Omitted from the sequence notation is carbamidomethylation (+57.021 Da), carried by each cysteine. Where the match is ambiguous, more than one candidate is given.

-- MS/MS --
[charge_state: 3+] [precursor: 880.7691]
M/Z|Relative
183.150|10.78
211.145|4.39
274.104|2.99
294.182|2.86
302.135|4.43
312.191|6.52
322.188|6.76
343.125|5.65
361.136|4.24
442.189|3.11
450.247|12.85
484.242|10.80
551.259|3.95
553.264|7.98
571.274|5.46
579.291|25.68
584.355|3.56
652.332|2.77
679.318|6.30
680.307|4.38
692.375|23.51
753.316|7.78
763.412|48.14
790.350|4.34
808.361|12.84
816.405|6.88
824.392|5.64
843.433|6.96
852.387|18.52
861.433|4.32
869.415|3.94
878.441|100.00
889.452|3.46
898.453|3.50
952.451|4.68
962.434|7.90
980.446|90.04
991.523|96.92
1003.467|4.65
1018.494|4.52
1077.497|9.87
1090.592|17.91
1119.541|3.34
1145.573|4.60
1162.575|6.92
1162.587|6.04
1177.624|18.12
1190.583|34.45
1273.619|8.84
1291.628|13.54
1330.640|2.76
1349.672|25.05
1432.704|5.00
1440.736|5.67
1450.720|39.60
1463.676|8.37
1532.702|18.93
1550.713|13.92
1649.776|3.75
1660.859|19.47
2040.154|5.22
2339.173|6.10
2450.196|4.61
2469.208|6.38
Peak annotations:
322.188 → y2 +FR
450.247 → y3 +Q
579.291 → y4 +E
692.375 → y5 +L
763.412 → y6 +A
878.441 → y7 +D
991.523 → y8 +L
1090.592 → y9 +V
1177.624 → y10 +S
1349.672 → y12 +GD
1450.720 → y13 +T
1660.859 → y15 +PI
2339.173 → y22
302.135 → b3 +TAE
753.316 → b8
852.387 → b9 +V
980.446 → b10 +Q
1077.497 → b11 +P
1190.583 → b12 +I
1291.628 → b13 +T
1463.676 → b15 +GD
1550.713 → b16 +S
1649.776 → b17 +V
1432.704 → y13-18
2450.196 → y23-18
962.434 → b10-18
1273.619 → b13-18
1330.640 → b14-18
1532.702 → b16-18
824.392 → a9
952.451 → a10
1162.587 → a12
183.150 → internal PI-28
211.145 → internal PI
274.104 → internal TGD
294.182 → internal PIT-18
312.191 → internal PIT
361.136 → internal TGDS
484.242 → internal PITGD
571.274 → internal PITGDS
Sequences that fit:
* TAEGGAEHVQPITGDSVLDALEQFR | 50%
* TAEGGAEHVQPITGDSVLDAIEQFR | 50%
Leucine and isoleucine cannot be told apart here.

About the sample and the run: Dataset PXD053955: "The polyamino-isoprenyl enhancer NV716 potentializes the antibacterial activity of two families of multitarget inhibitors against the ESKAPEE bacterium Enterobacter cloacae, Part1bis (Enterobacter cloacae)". Sample source (organism): Enterobacter cloacae. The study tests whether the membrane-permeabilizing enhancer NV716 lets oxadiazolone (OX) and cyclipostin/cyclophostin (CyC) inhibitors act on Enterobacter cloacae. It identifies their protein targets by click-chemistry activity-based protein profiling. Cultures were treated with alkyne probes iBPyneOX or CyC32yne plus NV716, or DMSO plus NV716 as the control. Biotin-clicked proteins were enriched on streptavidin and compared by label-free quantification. Sample details: strain: ATCC 23355; material: cell lysate; extract: streptavidin enrichment of click-labelled proteins. The protease here was trypsin. Instrument | Q Exactive Plus. Multiply charged fragments may be listed at their singly charged m/z, since the data were charge-deconvoluted.